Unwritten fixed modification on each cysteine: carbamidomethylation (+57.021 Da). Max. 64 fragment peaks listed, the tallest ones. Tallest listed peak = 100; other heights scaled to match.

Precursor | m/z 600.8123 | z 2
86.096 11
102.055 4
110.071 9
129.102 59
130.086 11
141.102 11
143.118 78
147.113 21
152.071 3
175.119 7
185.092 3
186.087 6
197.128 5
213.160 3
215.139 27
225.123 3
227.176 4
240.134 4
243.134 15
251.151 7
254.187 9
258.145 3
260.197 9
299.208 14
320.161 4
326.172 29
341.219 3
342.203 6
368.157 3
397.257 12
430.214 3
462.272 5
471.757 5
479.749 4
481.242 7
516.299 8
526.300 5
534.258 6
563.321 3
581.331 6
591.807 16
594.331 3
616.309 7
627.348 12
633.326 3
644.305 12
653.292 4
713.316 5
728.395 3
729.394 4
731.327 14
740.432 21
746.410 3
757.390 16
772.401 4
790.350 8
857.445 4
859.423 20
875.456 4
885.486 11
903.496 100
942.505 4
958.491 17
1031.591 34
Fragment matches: 86.096 [L/I immonium] | 129.102 [y1-H2O] | 130.086 [y1-NH3] | 147.113 [y1] | 260.197 [y2] | 342.203 [b3] | 430.214 [y6^2+] | 591.807 [parent-H2O^2+] | 616.309 [y4] | 731.327 [y5] | 859.423 [y6]
Likeliest peptide: N[Deamidated]LIKN[Deamidated]Y[Phospho]LLK, 90%
Modified residues: deamidation on N1, deamidation on N5 and phosphorylation on Y6; Precursor mass error: -8.5 ppm; Cleavages seen: 5 of 8; Residues whose order the peaks leave open: N1-I3, Y6-L7

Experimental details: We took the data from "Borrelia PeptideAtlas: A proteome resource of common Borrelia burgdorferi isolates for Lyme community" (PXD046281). The biological material was derived from Borreliella burgdorferi. Sample conditions: run type: fraction series; strain: B31-5A4; extract: total proteome, high pH reversed-phase fractionation; fraction: fraction 10.